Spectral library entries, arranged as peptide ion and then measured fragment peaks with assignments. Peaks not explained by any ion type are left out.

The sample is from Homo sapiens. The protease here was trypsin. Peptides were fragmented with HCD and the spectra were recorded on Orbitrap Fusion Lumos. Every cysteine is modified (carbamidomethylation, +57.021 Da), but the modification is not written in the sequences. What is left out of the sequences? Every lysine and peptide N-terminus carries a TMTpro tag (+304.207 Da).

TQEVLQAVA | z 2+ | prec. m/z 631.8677
171.113:3.46 y2-H2O+
172.108:2.71 int(QA-CO)
189.123:5.29 y2+
200.103:4.91 int(QA)
213.160:2.11 int(VL)
242.150:17.02 y3-H2O+
299.171:1.66 int(QAV)
305.214:2.52 intact tag
313.187:4.75 int(LQA)
341.219:1.89 int(VLQ)
406.262:6.01 b1+
534.321:10.41 b2+
635.369:3.16 a3+
663.363:86.23 b3+
734.437:7.59 a4+
744.421:2.81 b4-H2O+
762.432:100.00 b4+
847.518:1.64 a5+
857.504:1.91 b5-H2O+
875.515:44.63 b5+
1003.574:10.58 b6+
1074.611:5.85 b7+
ID confidence: 0.99

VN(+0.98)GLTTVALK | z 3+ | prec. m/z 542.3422
305.214:6.68 intact tag
451.320:100.00 y1+
519.310:11.07 b2+
564.404:69.09 y2+
576.331:50.68 b3+
635.441:66.11 y3+
661.421:9.95 a4+
689.415:45.95 b4+
734.510:8.45 y4+
772.452:25.37 b5-H2O+
790.463:14.21 b5+
873.500:50.05 b6-H2O+
891.510:22.62 b6+
1061.615:5.67 b8+
ID confidence: 0.98

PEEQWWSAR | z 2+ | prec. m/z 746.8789
159.092:91.10 immonium W
175.119:72.75 y1+
305.215:44.87 intact tag
316.162:20.25 y3-NH3+
333.188:24.49 y3+
502.241:22.85 y4-NH3+
519.268:27.37 y4+
531.311:30.99 b2+
660.353:48.90 b3+
705.347:26.57 y5+
737.874:29.58 precursor-H2O++
788.412:100.00 b4+
833.405:89.92 y6+
946.495:29.86 a5+
962.447:86.57 y7+
974.491:85.38 b5+
1091.489:22.21 y8+
ID confidence: 0.99

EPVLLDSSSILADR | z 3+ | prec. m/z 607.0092
175.119:22.30 y1+
361.183:16.07 y3+
434.257:41.32 b1+
474.267:22.05 y4+
531.310:21.28 b2+
587.350:13.08 y5+
602.383:16.14 a3+
630.378:100.00 b3+
674.383:29.91 y6+
743.462:72.42 b4+
761.414:22.46 y7+
848.446:39.92 y8+
963.473:54.97 y9+
1076.556:23.26 y10+
ID confidence: 0.99

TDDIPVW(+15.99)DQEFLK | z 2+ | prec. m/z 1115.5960
305.214:11.44 intact tag
399.202:4.32 int(PVW(+15.99))
406.262:5.72 b1+
451.320:39.92 y1+
514.230:3.82 int(PVW(+15.99)D)
521.289:15.34 b2+
564.404:20.54 y2+
636.316:100.00 b3+
711.473:18.31 y3+
721.406:7.29 a4+
749.400:67.92 b4+
771.329:4.35 int(PVW(+15.99)DQE)
840.515:8.26 y4+
846.453:16.25 b5+
917.526:8.02 a6+
945.521:35.72 b6+
951.546:6.38 y5-NH3+
968.573:15.41 y5+
1083.593:27.42 y6+
1106.593:8.62 precursor-H2O++
1147.595:5.57 b7+
1262.621:10.66 b8+
1267.664:52.39 y7-H2O+
1285.674:10.80 y7+
1463.781:4.88 y9-H2O+
1481.795:36.55 y9+
1519.724:7.18 b10+
1594.879:9.84 y10+
1666.798:4.52 b11+
ID confidence: 0.90

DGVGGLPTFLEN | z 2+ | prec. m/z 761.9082
120.081:20.43 immonium F
171.113:4.97 int(GL)
181.097:19.02 int(PT-H2O)
199.108:8.69 int(PT)
215.139:5.28 int(LE-CO)
233.165:7.28 int(FL-CO)
243.134:8.31 int(LE)
244.093:15.99 y2-H2O+
261.160:4.33 int(FL)
262.104:3.51 y2+
328.166:11.77 int(PTF-H2O)
346.176:10.16 int(PTF)
390.202:2.28 int(FLE)
420.242:8.28 b1+
459.260:4.12 int(LPTF)
477.263:3.80 b2+
548.337:4.83 a3+
576.332:10.78 b3+
588.303:3.95 int(PTFLE)
633.353:6.35 b4+
690.375:53.22 b5+
720.356:3.90 y6+
775.464:26.98 a6+
803.458:100.00 b6+
983.548:18.95 b8-H2O+
1001.559:13.84 b8+
1120.631:4.88 a9+
1130.615:3.15 b9-H2O+
1148.626:7.32 b9+
ID confidence: 0.99